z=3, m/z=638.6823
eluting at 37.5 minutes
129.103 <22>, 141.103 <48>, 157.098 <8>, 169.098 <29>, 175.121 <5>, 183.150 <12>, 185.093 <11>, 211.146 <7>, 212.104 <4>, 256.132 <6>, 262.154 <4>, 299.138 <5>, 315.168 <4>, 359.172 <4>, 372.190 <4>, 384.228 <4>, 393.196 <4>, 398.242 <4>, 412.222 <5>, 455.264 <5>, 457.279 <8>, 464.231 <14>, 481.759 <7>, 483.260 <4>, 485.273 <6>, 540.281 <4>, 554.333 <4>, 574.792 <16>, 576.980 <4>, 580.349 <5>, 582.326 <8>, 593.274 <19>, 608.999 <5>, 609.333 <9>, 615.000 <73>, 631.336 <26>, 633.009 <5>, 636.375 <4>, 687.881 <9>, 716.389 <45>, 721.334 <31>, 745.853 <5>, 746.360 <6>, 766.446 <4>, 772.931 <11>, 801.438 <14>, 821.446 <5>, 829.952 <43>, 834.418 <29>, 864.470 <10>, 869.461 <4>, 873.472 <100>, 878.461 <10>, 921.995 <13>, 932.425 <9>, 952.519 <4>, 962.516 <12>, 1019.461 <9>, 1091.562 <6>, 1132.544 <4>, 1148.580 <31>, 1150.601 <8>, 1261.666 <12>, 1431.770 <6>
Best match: APSGGLGLLGEKLQEAMSR, almost certain, 99%
Molecular formula: C81H140N24O27S
Calculated monoisotopic mass: 1913.0040 Da
Precursor error: +11.0 ppm
Share of listed intensity explained: 80%
Protein match: 30S ribosomal protein S1 (C3Y92_12240, A0A4P6HRL5)
Measured neutral mass: 1913.025 Da
Cleavage: one end was not made by the enzyme
Ions assigned: 141.103 a2, 157.098 PS-CO internal, 169.098 b2, 175.121 y1, 185.093 PS internal, 256.132 b3, 262.154 y2, 299.138 PSGG internal, 315.168 GEK internal, 393.196 y3, 412.222 PSGGL internal, 455.264 a6, 464.231 y4, 481.759 y8^2, 483.260 b6, 540.281 b7, 574.792 y10^2, 593.274 y5, 615.000 y18^3, 631.336 y11^2, 633.009 p-NH3^3, 687.881 y12^2, 716.389 y13^2, 721.334 y6, 766.446 b9, 772.931 y14^2, 801.438 y15^2, 821.446 y16-NH3^2, 829.952 y16^2, 834.418 y7, 864.470 y17-H2O^2, 873.472 y17^2, 921.995 y18^2, 952.519 b11, 962.516 y8, 1091.562 y9, 1148.580 y10, 1261.666 y11, 1431.770 y13

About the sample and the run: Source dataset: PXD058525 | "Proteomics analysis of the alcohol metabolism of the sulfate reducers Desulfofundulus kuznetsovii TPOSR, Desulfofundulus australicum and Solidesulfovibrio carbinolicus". Sample conditions: material: cells; genotype: wild type; treatment: electron donor: ethanol; dose: 20 mM; medium: sulfate basal medium with cobalt and vitamin B12; time: mid-exponential phase. The protease used was trypsin. Fragmentation was carried out by HCD, with Orbitrap Exploris 480 as the instrument.